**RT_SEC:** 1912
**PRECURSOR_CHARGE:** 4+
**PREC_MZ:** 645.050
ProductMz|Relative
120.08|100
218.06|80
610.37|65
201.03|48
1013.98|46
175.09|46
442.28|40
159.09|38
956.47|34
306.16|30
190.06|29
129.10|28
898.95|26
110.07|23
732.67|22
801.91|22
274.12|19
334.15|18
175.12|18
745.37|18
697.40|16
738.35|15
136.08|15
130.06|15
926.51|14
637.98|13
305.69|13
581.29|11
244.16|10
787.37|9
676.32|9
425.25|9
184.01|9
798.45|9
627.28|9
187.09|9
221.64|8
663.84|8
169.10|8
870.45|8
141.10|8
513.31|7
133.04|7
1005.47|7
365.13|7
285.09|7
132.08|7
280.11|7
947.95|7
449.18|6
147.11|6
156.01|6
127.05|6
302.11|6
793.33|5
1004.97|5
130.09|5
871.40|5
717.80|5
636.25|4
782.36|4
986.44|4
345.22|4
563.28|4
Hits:
1. GC(+57.02)FWDN(+0.98)GHLYREDQTSPAPGLR (moderate, 80%)
2. GC(+57.02)FWDNGHLYREDQTSPAPGLR as its M+1 isotope (very low, 10%)
Either deamidation, or the instrument picked a heavier isotope.
From protein: Phosphoinositide-3-kinase-interacting protein 1 (PIK3IP1, Q96FE7) | Position in protein: 24-45 | Species: Homo sapiens
Annotated peaks, taking the likeliest candidate: immonium H (110.07), immonium F (120.08), immonium C(cam) (133.04), immonium Y (136.08), int. PA-28 (141.10), immonium W (159.09), int. PA (169.10), y1 (175.12), a2 (190.06), b2 (218.06), y4(2+) (221.64), int. WD-28 (274.12), int. WD (302.11), y6(2+) (305.69), int. FW-28 (306.16), int. FW (334.15), y3 (345.22), b3 (365.13), y4-17 (425.25), y4 (442.28), int. FWD (449.18), y5 (513.31), y6 (610.37), y17(3+) (637.98), y12(2+) (663.84), y18(3+) (676.32), y7 (697.40), y19(3+) (738.35), y13(2+) (745.37), y20(3+) (787.37), y8 (798.45), y14(2+) (801.91), y15(2+) (870.45), y16(2+) (898.95), y9 (926.51), y17-17(2+) (947.95), y17(2+) (956.47), y18-18(2+) (1004.97), y18-17(2+) (1005.47), y18(2+) (1013.98)

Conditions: Species sampled: Homo sapiens. Method used for fragmentation: HCD.